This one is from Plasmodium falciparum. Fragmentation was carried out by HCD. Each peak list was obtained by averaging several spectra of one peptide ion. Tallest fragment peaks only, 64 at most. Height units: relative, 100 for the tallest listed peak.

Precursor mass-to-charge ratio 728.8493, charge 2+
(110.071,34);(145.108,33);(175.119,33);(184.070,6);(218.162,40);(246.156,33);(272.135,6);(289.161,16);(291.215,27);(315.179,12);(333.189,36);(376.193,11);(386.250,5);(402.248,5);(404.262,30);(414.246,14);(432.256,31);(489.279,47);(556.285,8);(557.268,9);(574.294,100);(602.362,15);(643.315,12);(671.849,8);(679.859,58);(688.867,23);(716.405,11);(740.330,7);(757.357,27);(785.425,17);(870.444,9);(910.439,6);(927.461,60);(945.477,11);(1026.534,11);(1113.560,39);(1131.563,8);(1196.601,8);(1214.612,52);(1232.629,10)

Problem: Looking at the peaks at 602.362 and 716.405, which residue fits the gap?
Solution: The gap equals 114.043 and corresponds to asparagine (N), which has a residue mass of 114.043.

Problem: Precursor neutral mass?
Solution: M = (m/z − 1.00728) × 2 = 1455.684 Da.

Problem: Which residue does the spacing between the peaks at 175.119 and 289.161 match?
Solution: Measured gap 114.042 versus residue mass 114.043: a match to asparagine (N).

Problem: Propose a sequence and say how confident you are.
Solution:
- (itraq4)-TSVGLNS(ph)PTSNR (99%)

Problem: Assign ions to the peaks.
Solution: 175.12: y1 | 289.16: y2 | 376.19: y3 | 574.29: y5 | 246.16: b1 | 333.19: b2 | 432.26: b3 | 489.28: b4 | 602.36: b5 | 716.41: b6 | 272.14: y2-NH3 | 556.29: y5-H2O | 557.27: y5-NH3 | 643.32: y6-H3PO4 | 757.36: y7-H3PO4 | 870.44: y8-H3PO4 | 927.46: y9-H3PO4 | 1026.53: y10-H3PO4 | 1113.56: y11-H3PO4 | 315.18: b2-H2O | 414.25: b3-H2O | 785.43: b7-H3PO4 | 218.16: a1 | 404.26: a3 | 679.86: p-H3PO4++ | 145.11: tag ion

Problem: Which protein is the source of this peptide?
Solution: MATH and LRR domain-containing protein PFE0570w (PFE0570w, Q8I3Z1), residues 6830 to 6841.

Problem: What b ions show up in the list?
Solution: b1, b2, b3, b4, b5 and b6.